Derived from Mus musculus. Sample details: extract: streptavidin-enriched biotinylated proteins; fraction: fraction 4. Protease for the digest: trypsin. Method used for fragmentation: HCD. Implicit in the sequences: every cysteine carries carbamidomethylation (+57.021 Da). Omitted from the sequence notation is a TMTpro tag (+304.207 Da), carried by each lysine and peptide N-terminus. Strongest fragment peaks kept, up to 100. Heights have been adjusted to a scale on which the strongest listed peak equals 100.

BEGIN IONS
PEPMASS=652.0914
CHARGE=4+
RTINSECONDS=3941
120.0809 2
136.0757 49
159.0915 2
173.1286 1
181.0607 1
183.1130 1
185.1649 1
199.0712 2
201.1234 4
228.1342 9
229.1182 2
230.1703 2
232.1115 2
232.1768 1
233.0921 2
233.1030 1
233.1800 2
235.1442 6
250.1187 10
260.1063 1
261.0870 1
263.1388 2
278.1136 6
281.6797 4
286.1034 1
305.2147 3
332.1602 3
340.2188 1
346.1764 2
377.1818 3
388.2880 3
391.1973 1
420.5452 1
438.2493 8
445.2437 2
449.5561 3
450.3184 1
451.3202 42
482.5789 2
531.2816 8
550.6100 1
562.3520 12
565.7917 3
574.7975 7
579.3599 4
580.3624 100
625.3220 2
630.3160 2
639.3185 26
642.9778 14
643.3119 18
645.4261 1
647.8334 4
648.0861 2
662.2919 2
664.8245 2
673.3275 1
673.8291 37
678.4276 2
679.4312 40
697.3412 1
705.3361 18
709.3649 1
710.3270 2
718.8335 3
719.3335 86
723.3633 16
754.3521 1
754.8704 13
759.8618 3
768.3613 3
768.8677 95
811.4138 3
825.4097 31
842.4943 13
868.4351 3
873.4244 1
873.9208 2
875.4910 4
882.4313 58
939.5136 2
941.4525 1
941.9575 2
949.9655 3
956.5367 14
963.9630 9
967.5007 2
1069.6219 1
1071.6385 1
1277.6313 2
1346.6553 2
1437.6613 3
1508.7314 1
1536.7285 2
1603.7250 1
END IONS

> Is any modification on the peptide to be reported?
No, none.

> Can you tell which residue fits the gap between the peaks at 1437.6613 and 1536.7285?
That is a gap of 99.0672, so it matches valine (V) (residue mass 99.0684).

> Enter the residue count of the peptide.
Residue count: 17.

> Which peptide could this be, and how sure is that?
LRGEDGESECVINYVEK (99%)

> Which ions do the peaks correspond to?
y2 at 580.3624, b11^2+ at 768.8677, b10^2+ at 719.3335, b13^2+ at 882.4313, imm. Y at 136.0757, y1 at 451.3202, y3 at 679.4312, b12^2+ at 825.4097, b9^2+ at 639.3185, y5 at 956.5367, y4 at 842.4943, y2-18 at 562.3520, int(NY-28) at 250.1187, b14^2+ at 963.9630, int(IN) at 228.1342, b7^2+ at 531.2816, b5^2+ at 438.2493, b8^2+ at 574.7975, int(NY) at 278.1136, int(YV-28) at 235.1442, y2-18^2+ at 281.6797, b5 at 875.4910, precursor-17^4+ at 647.8334, int(VE-28) at 201.1234, whole tag at 305.2147, b8-18^2+ at 565.7917, int(NYV) at 377.1818, b10 at 1437.6613, b11-18^2+ at 759.8618, b9 at 1277.6313, int(VE) at 229.1182, b11 at 1536.7285, int(YV) at 263.1388, y5-17 at 939.5136, b10-18^2+ at 710.3270, b13-17^2+ at 873.9208, b9-18^2+ at 630.3160, int(CV-28) at 232.1115, precursor-17^4+ isotope at 648.0861, int(INY) at 391.1973, y3^2+ at 340.2188, int(CV) at 260.1063, y6 at 1069.6219, a11 at 1508.7314, b13-18^2+ at 873.4244

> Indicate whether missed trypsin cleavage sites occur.
Yes; the enzyme missed 1, after R2.

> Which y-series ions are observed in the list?
y1, y2, y3, y4, y5 and y6.

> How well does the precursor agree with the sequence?
The mass error is +0.5 ppm, as the calculated m/z is 652.0910.